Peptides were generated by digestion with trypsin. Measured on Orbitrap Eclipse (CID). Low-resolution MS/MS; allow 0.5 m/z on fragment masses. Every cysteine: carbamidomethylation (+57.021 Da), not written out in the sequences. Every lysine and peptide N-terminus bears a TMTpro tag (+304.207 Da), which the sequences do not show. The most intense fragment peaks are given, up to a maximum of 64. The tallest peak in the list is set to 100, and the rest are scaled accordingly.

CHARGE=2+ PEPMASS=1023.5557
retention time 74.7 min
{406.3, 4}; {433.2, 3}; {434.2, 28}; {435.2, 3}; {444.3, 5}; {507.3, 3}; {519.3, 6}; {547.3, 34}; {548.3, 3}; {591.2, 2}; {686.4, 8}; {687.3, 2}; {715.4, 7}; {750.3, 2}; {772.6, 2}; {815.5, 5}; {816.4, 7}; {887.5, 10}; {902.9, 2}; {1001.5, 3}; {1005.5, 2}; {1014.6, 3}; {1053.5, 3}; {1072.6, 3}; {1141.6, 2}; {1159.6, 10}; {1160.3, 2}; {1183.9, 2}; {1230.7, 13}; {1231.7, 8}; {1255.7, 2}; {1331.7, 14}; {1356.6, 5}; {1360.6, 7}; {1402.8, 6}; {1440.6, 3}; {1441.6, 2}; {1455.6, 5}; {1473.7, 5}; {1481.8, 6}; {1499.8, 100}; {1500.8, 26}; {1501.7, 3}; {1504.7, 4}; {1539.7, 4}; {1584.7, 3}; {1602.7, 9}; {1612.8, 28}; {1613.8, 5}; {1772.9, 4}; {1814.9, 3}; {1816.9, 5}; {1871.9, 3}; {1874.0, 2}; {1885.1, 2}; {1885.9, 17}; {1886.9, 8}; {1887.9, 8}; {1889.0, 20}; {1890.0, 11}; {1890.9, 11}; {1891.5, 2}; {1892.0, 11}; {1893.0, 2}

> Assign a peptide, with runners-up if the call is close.
#1 ELPATASQEEIEAVVR, 0.99

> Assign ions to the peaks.
a1 at 406.3, b1 at 434.2, b1 13C at 435.2, y4 at 444.3, a2 at 519.3, b2 at 547.3, b2 13C at 548.3, y6 at 686.4, y6 13C at 687.3, b4 at 715.4, y14++ at 750.3, y7 at 815.5, b5 at 816.4, b6 at 887.5, prec-H2O++ at 1014.6, y9 at 1072.6, y10-H2O at 1141.6, y10 at 1159.6, y11 at 1230.7, b9 at 1231.7, y12 at 1331.7, b10 at 1360.6, y13 at 1402.8, b11 at 1473.7, y14-H2O at 1481.8, y14 at 1499.8, y14 13C at 1500.8, b12 at 1602.7, y15 at 1612.8, y15 13C at 1613.8, b14 at 1772.9, b15 at 1871.9

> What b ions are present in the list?
b1, b2, b4, b5, b6, b9, b10, b11, b12, b14 and b15.

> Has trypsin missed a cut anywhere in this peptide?
Count: 0.